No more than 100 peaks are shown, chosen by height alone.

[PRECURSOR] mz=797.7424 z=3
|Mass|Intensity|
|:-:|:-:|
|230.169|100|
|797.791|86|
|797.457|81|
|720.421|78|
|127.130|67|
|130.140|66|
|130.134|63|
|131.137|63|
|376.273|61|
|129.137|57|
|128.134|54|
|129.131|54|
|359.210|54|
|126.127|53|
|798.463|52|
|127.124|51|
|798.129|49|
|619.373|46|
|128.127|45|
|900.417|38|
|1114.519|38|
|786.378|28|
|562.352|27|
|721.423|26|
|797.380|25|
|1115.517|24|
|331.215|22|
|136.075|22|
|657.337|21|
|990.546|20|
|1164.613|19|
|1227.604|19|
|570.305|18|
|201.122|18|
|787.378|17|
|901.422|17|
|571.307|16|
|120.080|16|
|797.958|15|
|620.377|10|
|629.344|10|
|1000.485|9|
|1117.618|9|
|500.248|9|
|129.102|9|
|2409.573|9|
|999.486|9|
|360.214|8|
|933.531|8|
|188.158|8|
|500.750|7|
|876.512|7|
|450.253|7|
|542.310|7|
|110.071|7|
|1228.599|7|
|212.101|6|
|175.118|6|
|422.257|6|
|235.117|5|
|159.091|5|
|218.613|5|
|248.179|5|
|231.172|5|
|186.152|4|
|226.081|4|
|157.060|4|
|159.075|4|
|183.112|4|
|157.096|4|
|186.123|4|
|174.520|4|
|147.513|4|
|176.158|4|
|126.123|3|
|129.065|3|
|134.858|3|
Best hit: [TMT6plex]-EPNSENVDISSGGGVTGWK[TMT6plex] - almost certain
Chemical formula: C97[13C]8H165N25[15N]2O36; Calculated mass: 2390.2120 Da; Explained intensity: 74%; Backbone bonds with an ion: 15 of 18
Ion assignments: 376.273: y(1); 562.352: y(2); 619.373: y(3); 720.421: y(4); 876.512: y(6); 933.531: y(7); 990.546: y(8); 1164.613: y(10); 359.210: b(1); 570.305: b(3); 657.337: b(4); 786.378: b(5); 900.417: b(6); 999.486: b(7); 1114.519: b(8); 1227.604: b(9); 331.215: a(1); 542.310: a(3); 629.344: a(4); 129.102: GV-CO internal; 157.096: GV internal; 159.075: TG internal; 183.112: IS-H2O internal; 201.122: IS internal; 212.101: PN internal; 159.091: imm(W); 230.169: cleaved tag; 126.123: tag reporter; 126.127: tag reporter; 127.124: tag reporter; 127.130: tag reporter; 128.127: tag reporter; 128.134: tag reporter; 129.131: tag reporter; 129.137: tag reporter; 130.134: tag reporter; 130.140: tag reporter; 131.137: tag reporter; 231.172: cleaved tag isotope; 360.214: b(1) isotope; 620.377: y(3) isotope; 721.423: y(4) isotope; 787.378: b(5) isotope; 901.422: b(6) isotope; 1000.485: b(7) isotope; 1115.517: b(8) isotope; 1228.599: b(9) isotope

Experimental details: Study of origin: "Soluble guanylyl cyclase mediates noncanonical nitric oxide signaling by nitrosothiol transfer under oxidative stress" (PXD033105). Species in the dataset: Mus musculus and Rattus norvegicus. Proteolysis: trypsin. Mass spectrometer: Q Exactive HF.